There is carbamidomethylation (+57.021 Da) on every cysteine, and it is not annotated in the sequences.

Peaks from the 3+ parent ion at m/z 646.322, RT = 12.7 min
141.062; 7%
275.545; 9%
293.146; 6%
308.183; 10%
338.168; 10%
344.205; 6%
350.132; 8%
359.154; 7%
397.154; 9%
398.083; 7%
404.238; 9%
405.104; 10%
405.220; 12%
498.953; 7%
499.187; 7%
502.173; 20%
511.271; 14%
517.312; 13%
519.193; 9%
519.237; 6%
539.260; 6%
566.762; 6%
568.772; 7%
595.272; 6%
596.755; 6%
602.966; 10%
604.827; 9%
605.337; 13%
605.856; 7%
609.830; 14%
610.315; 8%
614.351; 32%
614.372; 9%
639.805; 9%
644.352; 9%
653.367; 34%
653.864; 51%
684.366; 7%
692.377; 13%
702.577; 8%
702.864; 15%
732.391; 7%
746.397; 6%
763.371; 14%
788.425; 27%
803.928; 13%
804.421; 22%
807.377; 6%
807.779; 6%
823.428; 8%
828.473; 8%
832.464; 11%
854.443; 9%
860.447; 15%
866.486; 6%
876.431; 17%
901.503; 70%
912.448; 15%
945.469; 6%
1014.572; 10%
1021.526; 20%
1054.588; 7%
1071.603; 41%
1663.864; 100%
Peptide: (+42.01)-ACGSVDPHGLLSSPLASAR, 99%
Monoisotopic mass: 1935.9473 Da | Source protein: Serine protease 46 (Prss46, Q5M8S2) | Position in protein: 2-20 | Precursor neutral mass: 1935.944 Da
Annotation:
141.062; 7% [unassigned]
275.545; 9% [unassigned]
293.146; 6% [unassigned]
308.183; 10% [unassigned]
338.168; 10% [unassigned]
344.205; 6% [unassigned]
350.132; 8% [unassigned]
359.154; 7% [GSVD internal]
397.154; 9% [unassigned]
398.083; 7% [unassigned]
404.238; 9% [unassigned]
405.104; 10% [unassigned]
405.220; 12% [PHGL internal]
498.953; 7% [unassigned]
499.187; 7% [unassigned]
502.173; 20% [unassigned]
511.271; 14% [unassigned]
517.312; 13% [y5]
519.193; 9% [unassigned]
519.237; 6% [unassigned]
539.260; 6% [unassigned]
566.762; 6% [unassigned]
568.772; 7% [unassigned]
595.272; 6% [unassigned]
596.755; 6% [unassigned]
602.966; 10% [unassigned]
604.827; 9% [unassigned]
605.337; 13% [PHGLLS internal]
605.856; 7% [unassigned]
609.830; 14% [unassigned]
610.315; 8% [unassigned]
614.351; 32% [unassigned]
614.372; 9% [y6]
639.805; 9% [unassigned]
644.352; 9% [y13-H2O++]
653.367; 34% [y13++]
653.864; 51% [y13++ isotope]
684.366; 7% [y7-NH3]
692.377; 13% [unassigned]
702.577; 8% [unassigned]
702.864; 15% [unassigned]
732.391; 7% [unassigned]
746.397; 6% [unassigned]
763.371; 14% [unassigned]
788.425; 27% [y8]
803.928; 13% [y16++]
804.421; 22% [unassigned]
807.377; 6% [unassigned]
807.779; 6% [unassigned]
823.428; 8% [y17-H2O++]
828.473; 8% [unassigned]
832.464; 11% [unassigned]
854.443; 9% [unassigned]
860.447; 15% [unassigned]
866.486; 6% [unassigned]
876.431; 17% [unassigned]
901.503; 70% [y9]
912.448; 15% [y18++]
945.469; 6% [unassigned]
1014.572; 10% [unassigned]
1021.526; 20% [unassigned]
1054.588; 7% [y11-NH3]
1071.603; 41% [y11]
1663.864; 100% [y17]

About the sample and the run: Biological source: Mus musculus. Proteolysis was carried out with trypsin. The instrument in this experiment was timsTOF Pro.